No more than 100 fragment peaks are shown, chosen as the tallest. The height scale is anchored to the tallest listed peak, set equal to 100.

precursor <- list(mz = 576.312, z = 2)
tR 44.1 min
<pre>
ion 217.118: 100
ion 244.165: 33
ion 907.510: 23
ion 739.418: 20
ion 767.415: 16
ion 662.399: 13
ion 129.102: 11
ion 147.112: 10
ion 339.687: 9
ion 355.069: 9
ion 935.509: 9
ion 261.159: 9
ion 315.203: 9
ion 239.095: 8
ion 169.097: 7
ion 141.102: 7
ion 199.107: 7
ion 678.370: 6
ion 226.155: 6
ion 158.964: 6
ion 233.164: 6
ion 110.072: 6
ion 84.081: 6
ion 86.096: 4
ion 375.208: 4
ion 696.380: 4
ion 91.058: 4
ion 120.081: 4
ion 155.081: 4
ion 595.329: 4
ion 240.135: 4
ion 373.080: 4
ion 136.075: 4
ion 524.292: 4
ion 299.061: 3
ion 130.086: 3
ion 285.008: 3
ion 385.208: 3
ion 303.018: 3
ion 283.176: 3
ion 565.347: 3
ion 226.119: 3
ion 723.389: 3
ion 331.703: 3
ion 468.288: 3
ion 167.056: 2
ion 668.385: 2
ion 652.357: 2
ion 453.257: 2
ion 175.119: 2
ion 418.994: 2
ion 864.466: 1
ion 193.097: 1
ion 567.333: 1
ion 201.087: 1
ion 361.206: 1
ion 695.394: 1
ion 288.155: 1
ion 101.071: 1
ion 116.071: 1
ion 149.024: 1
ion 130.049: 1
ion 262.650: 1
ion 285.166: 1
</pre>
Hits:
1. RGAPAAATAPAPT, firm
Modified residues: none | Elemental formula: C49H82N16O16 | Monoisotopic mass: 1150.6095 Da | Bonds covered: 8 of 12 | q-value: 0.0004 | Taxon: Homo sapiens | Neutral mass: 1150.609 Da | Residues the ladder does not order: R1-A3, P4-A5, P12-T13
What each peak is:
y2	217.118
a11	907.510
a9	739.418
b9	767.415
b8-H2O²⁺	339.687
b11	935.509
y2-H2O	199.107
b8-H2O	678.370
b9-H2O²⁺	375.208
b8	696.380
b7	595.329
internal APA	240.135
b6	524.292
y4	385.208
internal GAP	226.119
a8	668.385
b5	453.257
b10	864.466
a7	567.333
y3	288.155
b6²⁺	262.650
b3	285.166

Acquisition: The sample was sourced from Homo sapiens. For digestion, trypsin was used. Fragmentation: HCD; instrument: Q Exactive.